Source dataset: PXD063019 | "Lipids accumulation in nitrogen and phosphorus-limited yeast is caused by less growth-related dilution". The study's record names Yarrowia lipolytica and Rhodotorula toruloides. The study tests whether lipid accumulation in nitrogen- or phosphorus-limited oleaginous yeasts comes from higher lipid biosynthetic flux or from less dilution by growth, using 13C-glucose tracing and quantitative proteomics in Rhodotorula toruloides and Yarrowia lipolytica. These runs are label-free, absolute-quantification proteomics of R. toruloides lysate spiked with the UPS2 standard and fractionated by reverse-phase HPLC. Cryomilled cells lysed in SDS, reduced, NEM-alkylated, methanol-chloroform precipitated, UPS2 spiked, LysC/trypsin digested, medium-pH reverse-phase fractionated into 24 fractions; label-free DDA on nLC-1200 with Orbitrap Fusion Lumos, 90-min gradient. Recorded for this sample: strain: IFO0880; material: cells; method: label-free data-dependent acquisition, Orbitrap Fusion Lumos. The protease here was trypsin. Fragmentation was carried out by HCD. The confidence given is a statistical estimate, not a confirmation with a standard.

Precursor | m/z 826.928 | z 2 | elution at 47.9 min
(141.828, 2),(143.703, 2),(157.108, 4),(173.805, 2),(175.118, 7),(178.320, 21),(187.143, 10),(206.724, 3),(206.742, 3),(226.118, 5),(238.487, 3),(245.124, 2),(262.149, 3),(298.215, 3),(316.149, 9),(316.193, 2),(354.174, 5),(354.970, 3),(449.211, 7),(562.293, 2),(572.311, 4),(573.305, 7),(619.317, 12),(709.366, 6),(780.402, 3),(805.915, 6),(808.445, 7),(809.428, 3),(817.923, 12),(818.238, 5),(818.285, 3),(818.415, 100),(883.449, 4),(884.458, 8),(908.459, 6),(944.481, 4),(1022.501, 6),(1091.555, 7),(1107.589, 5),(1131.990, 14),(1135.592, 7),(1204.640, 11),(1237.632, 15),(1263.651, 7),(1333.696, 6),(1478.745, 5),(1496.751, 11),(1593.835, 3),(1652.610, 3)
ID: RYELFAQNLQQSR (confidence 0.99)
Monoisotopic mass: 1651.8431 Da; Intensity explained: 57%; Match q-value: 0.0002; Measured neutral mass: 1651.841 Da
Peak assignments:
  157.11 y1-H2O
  175.12 y1
  245.12 y2-NH3
  262.15 y2
  449.21 b3
  562.29 b4
  709.37 b5
  780.40 b6
  817.92 precursor-H2O²⁺
  818.42 precursor-NH3²⁺
  908.46 b7
  944.48 y8
  1022.50 b8
  1091.56 y9
  1107.59 a9
  1135.59 b9
  1204.64 y10
  1263.65 b10
  1333.70 y11
  1478.75 b12
  1496.75 y12